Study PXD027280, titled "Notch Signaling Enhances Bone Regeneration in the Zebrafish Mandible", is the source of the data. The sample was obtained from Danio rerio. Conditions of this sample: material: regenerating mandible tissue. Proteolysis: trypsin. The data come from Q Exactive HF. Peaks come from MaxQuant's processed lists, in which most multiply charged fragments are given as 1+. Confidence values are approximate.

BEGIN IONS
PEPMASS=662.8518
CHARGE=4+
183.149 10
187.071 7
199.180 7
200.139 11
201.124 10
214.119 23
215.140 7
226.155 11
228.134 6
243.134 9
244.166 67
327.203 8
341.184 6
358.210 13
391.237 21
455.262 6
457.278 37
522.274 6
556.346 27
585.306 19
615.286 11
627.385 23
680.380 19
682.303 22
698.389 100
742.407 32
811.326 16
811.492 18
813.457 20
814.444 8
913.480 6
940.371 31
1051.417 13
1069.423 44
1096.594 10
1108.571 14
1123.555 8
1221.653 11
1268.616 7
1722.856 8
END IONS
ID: VNIQC(cam)PIEC(cam)LRPELLADAVVNPK, very strong, 99%
Modifications: carbamidomethylation on C5 and carbamidomethylation on C9
Formula: C115H194N32O35S2
Calculated monoisotopic mass: 2647.3826 Da
Precursor error: -1.7 ppm
Explained intensity: 40%
Bonds covered: 12 of 22
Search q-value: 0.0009
Protein's organism: Danio rerio
Observed mass: 2647.378 Da
Order not fixed by the main ion series: V1-N2, P6-L14, P22-K23
Interpreted peaks:
244.17 → y2
358.21 → y3
457.28 → y4
556.35 → y5
627.39 → y6
742.41 → y7
813.46 → y8
214.12 → b2
327.20 → b3
455.26 → b4
615.29 → b5
1722.86 → b14
226.16 → y2-H2O
341.18 → y3-NH3